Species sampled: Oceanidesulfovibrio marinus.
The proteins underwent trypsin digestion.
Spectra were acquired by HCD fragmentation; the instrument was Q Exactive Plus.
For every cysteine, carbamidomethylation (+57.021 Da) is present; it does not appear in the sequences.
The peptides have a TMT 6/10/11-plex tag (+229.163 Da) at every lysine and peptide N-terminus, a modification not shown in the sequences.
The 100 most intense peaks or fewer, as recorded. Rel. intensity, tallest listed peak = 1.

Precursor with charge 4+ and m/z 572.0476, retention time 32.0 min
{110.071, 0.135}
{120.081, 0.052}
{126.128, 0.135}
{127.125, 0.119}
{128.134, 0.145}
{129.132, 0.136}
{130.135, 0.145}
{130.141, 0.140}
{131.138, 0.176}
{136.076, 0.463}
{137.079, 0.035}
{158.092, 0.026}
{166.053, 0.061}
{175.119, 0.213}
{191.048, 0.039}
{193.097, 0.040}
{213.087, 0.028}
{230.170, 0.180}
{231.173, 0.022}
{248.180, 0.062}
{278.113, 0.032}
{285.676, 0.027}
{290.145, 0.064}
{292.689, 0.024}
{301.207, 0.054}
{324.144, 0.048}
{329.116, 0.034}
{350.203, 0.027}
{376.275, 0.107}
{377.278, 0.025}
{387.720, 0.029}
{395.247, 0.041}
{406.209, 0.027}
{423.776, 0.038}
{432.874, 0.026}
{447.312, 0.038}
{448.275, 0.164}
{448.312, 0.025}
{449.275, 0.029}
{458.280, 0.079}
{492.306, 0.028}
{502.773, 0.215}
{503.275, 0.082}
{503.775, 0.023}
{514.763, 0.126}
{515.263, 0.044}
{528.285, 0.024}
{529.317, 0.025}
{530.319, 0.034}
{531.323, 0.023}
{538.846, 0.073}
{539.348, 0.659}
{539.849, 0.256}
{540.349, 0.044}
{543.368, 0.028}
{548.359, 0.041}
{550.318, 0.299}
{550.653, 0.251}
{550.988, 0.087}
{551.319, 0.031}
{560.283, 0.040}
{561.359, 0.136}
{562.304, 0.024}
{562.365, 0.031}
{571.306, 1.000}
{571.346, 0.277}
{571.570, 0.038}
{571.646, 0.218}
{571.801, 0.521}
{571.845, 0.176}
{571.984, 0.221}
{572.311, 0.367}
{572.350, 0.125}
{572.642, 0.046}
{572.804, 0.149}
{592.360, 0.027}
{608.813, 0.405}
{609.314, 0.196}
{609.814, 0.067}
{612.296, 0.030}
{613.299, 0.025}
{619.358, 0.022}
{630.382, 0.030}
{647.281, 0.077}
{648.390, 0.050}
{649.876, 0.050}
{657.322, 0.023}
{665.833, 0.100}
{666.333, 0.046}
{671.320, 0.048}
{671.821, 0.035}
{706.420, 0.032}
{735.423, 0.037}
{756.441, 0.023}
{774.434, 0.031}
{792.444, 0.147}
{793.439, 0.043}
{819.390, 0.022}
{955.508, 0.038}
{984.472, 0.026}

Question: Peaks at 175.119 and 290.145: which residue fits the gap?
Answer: The match is aspartate (D): gap 115.026, residue mass 115.027.

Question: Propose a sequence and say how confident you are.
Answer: AFISSGYNPDKPMEDR
Match probability: 0.99
Could also be: n/a

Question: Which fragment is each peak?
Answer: 120.08 immonium F; 126.13 tag reporter; 127.13 tag reporter; 128.13 tag reporter; 129.13 tag reporter; 130.14 tag reporter; 130.14 tag reporter; 131.14 tag reporter; 136.08 immonium Y; 137.08 immonium Y isotope; 158.09 y1-17; 175.12 y1; 213.09 PD internal; 230.17 whole tag; 231.17 whole tag isotope; 278.11 YN internal; 290.15 y2; 301.21 b1; 324.14 y5^2; 406.21 y8^3; 448.28 b2; 449.28 b2 isotope; 502.77 y6^2; 503.28 y6^2 isotope; 503.78 y6^2 2nd isotope; 560.28 y7^2; 561.36 b3; 562.37 b3 isotope; 608.81 y8^2; 609.31 y8^2 isotope; 609.81 y8^2 2nd isotope; 630.38 b4-18; 647.28 y5; 648.39 b4; 657.32 y9-17^2; 665.83 y9^2; 666.33 y9^2 isotope; 735.42 b5; 774.43 b6-18; 792.44 b6; 819.39 y12^2; 955.51 b7; 984.47 y15-17^2

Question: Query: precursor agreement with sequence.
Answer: The computed m/z is 572.0464; the error is therefore +2.2 ppm.

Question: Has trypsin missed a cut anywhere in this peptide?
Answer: No, none.